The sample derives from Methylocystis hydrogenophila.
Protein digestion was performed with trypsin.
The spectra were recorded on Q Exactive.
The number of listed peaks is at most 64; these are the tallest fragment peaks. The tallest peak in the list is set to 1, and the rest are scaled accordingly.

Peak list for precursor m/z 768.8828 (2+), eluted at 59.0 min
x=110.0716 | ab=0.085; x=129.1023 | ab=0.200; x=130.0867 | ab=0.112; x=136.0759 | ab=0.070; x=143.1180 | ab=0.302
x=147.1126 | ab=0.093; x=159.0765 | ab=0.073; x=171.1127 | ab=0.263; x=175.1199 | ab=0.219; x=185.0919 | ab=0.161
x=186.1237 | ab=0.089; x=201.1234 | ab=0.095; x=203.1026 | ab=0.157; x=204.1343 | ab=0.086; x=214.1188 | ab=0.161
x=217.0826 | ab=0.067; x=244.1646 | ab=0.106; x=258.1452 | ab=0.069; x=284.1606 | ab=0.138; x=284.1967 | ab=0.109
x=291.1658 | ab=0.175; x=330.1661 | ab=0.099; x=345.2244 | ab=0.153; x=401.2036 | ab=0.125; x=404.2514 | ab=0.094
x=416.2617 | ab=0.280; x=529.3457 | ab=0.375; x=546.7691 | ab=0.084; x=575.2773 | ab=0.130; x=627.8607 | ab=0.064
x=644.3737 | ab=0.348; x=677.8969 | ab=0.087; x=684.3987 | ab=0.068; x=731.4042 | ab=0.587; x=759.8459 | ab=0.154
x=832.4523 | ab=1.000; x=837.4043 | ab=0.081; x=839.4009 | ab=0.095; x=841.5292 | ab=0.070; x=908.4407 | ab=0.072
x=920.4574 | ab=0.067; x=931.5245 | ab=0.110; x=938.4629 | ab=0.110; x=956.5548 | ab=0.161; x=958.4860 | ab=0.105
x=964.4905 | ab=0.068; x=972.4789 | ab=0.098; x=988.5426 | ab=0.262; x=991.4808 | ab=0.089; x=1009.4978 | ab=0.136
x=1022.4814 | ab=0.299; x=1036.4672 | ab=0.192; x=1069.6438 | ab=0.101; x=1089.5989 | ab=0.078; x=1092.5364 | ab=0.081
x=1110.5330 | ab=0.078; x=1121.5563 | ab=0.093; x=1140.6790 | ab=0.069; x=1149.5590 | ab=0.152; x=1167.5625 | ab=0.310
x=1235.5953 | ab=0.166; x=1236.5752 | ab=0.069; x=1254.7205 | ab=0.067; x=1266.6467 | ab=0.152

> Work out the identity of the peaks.
147.1126,y1 +K
204.1343,y2 +G
291.1658,y3 +S
404.2514,y4 +L
908.4407,y8
1022.4814,y9 +N
1121.5563,y10 +V
1235.5953,y11 +N
203.1026,b2 +TT
129.1023,y1-H2O
130.0867,y1-NH3
186.1237,y2-H2O
958.4860,y9-CH4SO
185.0919,b2-H2O
284.1606,b3-H2O

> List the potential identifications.
TTVNVNEEM(ox)VLSGK (prob. 99%)

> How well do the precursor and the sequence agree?
The error is +0.6 ppm, given a calculated m/z of 768.8823.

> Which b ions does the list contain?
b2.

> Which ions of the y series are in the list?
y1, y2, y3, y4, y8, y9, y10 and y11.